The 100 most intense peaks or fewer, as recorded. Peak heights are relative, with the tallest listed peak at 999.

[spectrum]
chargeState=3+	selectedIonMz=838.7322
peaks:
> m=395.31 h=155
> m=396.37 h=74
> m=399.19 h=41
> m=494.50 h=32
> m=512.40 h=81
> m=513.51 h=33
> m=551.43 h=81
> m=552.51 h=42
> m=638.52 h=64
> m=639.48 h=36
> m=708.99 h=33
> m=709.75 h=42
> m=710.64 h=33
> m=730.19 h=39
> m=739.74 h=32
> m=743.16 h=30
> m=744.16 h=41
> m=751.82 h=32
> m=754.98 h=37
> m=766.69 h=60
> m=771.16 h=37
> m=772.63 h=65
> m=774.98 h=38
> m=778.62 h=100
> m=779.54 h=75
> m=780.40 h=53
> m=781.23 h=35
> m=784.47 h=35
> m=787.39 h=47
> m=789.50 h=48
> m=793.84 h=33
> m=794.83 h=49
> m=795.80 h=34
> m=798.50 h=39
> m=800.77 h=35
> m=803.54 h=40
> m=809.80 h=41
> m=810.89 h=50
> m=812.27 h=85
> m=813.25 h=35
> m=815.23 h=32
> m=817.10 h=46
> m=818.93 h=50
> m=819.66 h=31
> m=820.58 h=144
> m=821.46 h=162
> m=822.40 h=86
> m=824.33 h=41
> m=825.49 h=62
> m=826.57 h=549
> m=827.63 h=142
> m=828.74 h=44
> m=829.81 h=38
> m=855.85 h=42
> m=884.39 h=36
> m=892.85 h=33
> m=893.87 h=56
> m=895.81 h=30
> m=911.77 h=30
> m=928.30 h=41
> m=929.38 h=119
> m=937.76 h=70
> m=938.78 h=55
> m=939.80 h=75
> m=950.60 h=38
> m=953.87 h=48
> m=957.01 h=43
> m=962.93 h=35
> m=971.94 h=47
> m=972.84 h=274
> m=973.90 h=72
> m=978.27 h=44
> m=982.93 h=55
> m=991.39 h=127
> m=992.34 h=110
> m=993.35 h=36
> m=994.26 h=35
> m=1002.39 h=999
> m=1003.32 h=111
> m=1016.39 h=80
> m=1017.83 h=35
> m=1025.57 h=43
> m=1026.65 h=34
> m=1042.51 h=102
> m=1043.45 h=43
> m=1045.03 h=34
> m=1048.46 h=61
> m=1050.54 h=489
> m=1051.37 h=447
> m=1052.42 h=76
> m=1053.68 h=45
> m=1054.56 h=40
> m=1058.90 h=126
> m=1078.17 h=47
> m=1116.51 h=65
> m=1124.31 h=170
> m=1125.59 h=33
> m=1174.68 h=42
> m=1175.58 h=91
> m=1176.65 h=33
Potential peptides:
- DPADIPWGDAGVDFVVEASGVFTK with a sodium ion in place of a proton (+21.982 Da); the site is not settled: high, 90%
Neutral mass: 2513.175 Da
Fragment ions:
| m/z | ion |
|---|---|
| 395.31 | y3 |
| 399.19 | b4 |
| 512.40 | b5 |
| 513.51 | b5 M+1 |
| 551.43 | y5 |
| 638.52 | y6 |
| 778.62 | b15^2 |
| 1002.39 | y19^2 |
| 1058.90 | y20^2 or y10 |
| 1175.58 | b23-H2O^2 |

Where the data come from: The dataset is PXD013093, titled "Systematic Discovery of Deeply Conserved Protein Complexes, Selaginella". Taxonomy: Selaginella moellendorffii. The sample: run type: fraction series; material: green tissue; extract: native protein extract, size exclusion chromatography; fraction: SEC fraction 23. Protease for the digest: trypsin. The mass spectrometer was Orbitrap Fusion Lumos. Fragment masses are of low resolution, good to about 0.5 m/z.